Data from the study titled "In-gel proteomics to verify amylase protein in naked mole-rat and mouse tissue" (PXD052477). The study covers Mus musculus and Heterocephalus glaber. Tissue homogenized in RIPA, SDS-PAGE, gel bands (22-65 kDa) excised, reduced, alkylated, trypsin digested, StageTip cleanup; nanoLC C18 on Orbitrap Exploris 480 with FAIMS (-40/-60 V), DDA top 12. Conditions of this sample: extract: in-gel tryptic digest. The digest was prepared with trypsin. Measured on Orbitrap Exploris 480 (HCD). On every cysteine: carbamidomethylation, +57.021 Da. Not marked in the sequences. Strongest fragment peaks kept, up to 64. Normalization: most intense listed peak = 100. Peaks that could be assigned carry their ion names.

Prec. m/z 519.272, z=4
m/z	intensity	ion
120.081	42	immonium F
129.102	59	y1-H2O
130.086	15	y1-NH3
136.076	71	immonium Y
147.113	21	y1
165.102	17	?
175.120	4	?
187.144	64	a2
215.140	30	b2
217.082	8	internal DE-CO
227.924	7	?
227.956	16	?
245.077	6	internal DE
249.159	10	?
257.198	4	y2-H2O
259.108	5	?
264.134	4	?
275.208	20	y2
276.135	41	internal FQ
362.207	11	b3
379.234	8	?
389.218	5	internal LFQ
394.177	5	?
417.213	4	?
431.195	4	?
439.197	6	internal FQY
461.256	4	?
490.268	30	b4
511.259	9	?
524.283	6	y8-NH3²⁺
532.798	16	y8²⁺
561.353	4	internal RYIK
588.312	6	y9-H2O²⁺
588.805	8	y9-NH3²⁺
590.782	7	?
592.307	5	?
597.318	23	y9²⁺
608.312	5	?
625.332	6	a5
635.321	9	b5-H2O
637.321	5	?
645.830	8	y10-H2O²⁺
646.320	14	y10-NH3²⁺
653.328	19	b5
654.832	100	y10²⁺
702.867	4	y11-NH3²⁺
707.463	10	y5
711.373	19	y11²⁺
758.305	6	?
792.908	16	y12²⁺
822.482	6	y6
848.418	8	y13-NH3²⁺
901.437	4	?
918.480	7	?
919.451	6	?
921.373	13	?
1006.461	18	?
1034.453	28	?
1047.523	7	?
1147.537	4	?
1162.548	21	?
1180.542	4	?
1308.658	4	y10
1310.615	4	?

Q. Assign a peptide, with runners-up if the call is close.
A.
  TLFQYIDENQDRYIKK: very strong

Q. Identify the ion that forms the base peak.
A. m/z 654.832 is identified as y10²⁺, representing the last 10 residues (DENQDRYIKK), charge 2+.

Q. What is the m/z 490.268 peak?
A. mz=490.268; ion=b4; description=the first 4 residues (TLFQ), charge 1+

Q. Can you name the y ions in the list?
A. y1, y2, y5, y6, y8, y9, y10, y11 and y12.